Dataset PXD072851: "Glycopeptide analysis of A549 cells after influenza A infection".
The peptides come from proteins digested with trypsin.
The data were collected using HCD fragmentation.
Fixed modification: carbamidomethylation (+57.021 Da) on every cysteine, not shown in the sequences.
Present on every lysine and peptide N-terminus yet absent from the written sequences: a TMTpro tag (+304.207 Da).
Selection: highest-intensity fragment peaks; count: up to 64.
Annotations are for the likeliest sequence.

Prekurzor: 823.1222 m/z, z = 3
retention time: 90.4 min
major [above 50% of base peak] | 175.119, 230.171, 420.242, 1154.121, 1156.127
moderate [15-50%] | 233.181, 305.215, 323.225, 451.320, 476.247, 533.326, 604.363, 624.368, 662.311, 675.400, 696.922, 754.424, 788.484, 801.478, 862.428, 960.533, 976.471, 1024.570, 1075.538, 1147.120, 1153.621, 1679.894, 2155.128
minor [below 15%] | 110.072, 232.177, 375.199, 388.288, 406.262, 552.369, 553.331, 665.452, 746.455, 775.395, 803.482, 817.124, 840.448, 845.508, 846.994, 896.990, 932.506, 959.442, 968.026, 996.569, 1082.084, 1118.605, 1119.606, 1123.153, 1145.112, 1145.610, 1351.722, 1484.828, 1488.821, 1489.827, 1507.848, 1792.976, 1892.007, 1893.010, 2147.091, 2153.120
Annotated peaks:
175.119 y1 +R
375.199 y3 +AE
476.247 y4 +T
662.311 y6 +GE
775.395 y7 +L
862.428 y8 +S
976.471 y9 +N
1075.538 y10 +V
1507.848 y11 +K
754.424 y11++
1679.894 y13 +GD
840.448 y13++
1792.976 y14 +L
896.990 y14++
932.506 y15++ +A
968.026 y16++ +A
1024.570 y17++ +L
420.242 b1 +D
533.326 b2 +L
604.363 b3 +A
675.400 b4 +A
788.484 b5 +L
845.508 b6 +G
960.533 b7 +D
696.922 b8++ +K
746.455 b9++ +V
803.482 b10++ +N
846.994 b11++ +S
996.569 b14++ +LGE
959.442 y9-NH3
1489.827 y11-H2O
817.124 p-H2O+++
305.215 intact tag
Proposed peptide: DLAALGDKVNSLGETAER
P(correct): 90%
Modified residues: only the fixed ones | Mass error: -5.2 ppm | Share of listed intensity explained: 55% | Cleavages seen: 15 of 17 | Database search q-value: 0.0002 | Measured neutral mass: 2466.345 Da | Residues the ladder does not order: G13-E14, A16-E17